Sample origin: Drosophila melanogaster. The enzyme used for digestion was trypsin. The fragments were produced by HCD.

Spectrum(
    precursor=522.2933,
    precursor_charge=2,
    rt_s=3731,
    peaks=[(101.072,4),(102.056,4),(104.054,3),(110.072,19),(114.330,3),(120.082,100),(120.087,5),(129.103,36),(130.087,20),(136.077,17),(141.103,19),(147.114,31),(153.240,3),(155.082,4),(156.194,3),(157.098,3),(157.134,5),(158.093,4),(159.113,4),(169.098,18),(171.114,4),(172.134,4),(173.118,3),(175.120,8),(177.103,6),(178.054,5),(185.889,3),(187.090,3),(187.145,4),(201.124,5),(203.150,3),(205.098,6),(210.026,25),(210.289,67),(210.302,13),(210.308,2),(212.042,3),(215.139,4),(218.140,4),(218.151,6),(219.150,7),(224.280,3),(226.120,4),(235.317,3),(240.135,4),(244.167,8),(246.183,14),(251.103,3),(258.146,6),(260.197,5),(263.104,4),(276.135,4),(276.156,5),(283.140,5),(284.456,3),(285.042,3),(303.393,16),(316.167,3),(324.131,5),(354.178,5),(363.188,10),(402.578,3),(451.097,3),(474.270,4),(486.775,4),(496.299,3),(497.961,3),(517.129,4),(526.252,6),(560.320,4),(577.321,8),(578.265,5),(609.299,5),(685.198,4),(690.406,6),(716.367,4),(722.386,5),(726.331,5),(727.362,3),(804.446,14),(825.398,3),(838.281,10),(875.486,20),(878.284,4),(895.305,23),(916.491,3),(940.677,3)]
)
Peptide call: APANITTEVK (confidence 0.99)
Mods: none | Error: +5.9 ppm | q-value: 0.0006 | Protein's organism: Drosophila melanogaster | Order not shown by the fragments: T6-E8
Labelled peaks:
* 102.056 = E immonium
* 129.103 = y1-H2O
* 130.087 = y1-NH3
* 141.103 = a2
* 147.114 = y1
* 169.098 = b2
* 240.135 = b3
* 246.183 = y2
* 283.140 = int(PAN)
* 354.178 = b4
* 486.775 = y9²⁺
* 577.321 = y5
* 690.406 = y6
* 804.446 = y7
* 875.486 = y8